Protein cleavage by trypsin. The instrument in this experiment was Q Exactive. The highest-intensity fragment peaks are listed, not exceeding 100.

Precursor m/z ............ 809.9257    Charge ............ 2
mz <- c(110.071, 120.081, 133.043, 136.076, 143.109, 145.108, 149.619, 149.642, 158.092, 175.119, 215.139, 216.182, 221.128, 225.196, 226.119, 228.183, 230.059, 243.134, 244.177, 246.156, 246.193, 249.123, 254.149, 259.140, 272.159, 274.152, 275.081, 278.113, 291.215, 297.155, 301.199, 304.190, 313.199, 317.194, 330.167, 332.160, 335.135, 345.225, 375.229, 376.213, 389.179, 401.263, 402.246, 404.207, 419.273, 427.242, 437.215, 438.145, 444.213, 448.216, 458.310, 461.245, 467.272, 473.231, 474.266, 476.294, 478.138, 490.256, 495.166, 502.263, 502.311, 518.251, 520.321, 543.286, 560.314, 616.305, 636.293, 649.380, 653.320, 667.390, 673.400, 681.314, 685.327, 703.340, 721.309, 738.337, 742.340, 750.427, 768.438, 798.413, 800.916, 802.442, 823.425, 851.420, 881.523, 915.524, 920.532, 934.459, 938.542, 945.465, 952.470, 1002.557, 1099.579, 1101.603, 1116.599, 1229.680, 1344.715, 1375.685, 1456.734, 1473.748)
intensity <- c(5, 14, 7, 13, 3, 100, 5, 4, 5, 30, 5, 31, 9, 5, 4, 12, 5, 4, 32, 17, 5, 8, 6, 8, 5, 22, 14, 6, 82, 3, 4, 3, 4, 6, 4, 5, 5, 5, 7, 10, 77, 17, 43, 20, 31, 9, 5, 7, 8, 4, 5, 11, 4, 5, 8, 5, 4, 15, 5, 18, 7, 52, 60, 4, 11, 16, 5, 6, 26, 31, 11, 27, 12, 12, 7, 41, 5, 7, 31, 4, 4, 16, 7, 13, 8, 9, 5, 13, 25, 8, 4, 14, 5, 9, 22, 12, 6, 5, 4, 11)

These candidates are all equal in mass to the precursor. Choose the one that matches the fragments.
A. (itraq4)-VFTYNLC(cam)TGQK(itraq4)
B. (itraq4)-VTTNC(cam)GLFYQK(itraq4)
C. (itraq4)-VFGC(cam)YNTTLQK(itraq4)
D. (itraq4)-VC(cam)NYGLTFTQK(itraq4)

Answer: D
The b and y ion matches total 5 for A, 6 for B, 4 for C and 16 for D.

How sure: almost certain
Matched peaks:
- y1, 291.215
- y2, 419.273
- y3, 520.321
- y4, 667.390
- y5, 768.438
- y6, 881.523
- y7, 938.542
- y8, 1101.603
- y10, 1375.685
- b1, 244.177
- b2, 404.207
- b3, 518.251
- b4, 681.314
- b5, 738.337
- b6, 851.420
- b7, 952.470
- y2-H2O, 401.263
- y2-NH3, 402.246
- y3-H2O, 502.311
- y4-H2O, 649.380
- y5-H2O, 750.427
- y7-H2O, 920.532
- b5-NH3, 721.309
- b7-H2O, 934.459
- a1, 216.182
- a2, 376.213
- a3, 490.256
- a4, 653.320
- a6, 823.425
- parent-H2O++, 800.916
- int LT, 215.139
- int TF-CO, 221.128
- int TF, 249.123
- int GLT-H2O, 254.149
- int GLT, 272.159
- int C(cam)N, 275.081
- int NY, 278.113
- int NYG, 335.135
- int C(cam)NY, 438.145
- int NYGL, 448.216
- int C(cam)NYG, 495.166
- immonium F, 120.081
- immonium C(cam), 133.043
- immonium Y, 136.076
- tag ion, 145.108